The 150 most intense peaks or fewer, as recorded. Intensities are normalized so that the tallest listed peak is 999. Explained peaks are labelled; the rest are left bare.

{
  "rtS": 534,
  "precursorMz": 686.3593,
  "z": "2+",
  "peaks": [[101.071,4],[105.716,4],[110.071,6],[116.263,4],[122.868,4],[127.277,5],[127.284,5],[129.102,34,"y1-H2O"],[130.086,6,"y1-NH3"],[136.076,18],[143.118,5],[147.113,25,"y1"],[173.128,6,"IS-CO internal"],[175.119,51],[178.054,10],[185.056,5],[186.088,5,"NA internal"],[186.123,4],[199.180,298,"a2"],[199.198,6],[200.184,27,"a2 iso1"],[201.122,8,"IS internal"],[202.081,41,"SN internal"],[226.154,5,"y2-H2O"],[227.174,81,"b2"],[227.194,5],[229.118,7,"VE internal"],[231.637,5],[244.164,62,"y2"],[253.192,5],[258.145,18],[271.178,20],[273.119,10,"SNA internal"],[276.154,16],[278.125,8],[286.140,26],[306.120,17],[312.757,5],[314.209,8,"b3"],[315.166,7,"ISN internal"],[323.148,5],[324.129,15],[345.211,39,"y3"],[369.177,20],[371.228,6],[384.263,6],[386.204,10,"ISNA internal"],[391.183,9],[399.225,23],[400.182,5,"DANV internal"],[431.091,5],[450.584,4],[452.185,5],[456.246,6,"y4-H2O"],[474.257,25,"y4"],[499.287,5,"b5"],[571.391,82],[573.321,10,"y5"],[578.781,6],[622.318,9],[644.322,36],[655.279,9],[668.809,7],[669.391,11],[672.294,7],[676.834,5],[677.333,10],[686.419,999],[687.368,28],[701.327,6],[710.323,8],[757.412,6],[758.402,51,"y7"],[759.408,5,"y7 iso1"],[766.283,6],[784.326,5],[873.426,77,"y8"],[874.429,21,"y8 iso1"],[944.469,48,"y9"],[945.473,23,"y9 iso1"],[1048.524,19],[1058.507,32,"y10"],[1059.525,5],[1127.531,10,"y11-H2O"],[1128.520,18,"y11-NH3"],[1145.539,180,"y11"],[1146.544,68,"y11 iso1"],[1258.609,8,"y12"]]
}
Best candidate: IISNADANVETPK, very high, 99%
Formula: C58H98N16O22 | Mass error: -0.1 ppm | Explained intensity: 44% | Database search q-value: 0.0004 | Protein: Probable ATP-dependent RNA helicase ddx27 (ddx27, Q54TJ4) | Position in protein: 609-621 | Taxon: Dictyostelium discoideum | Order taken from the database: A7-N8

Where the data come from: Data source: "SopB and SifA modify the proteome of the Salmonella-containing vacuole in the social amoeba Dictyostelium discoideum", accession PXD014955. Organisms in this study: Dictyostelium discoideum and Salmonella enterica subsp. enterica serovar Typhimurium str. 14028S. Experimental condition: fraction: gel slice 3. enzyme=trypsin. Instrument used: Q Exactive. Fragmentation used: HCD.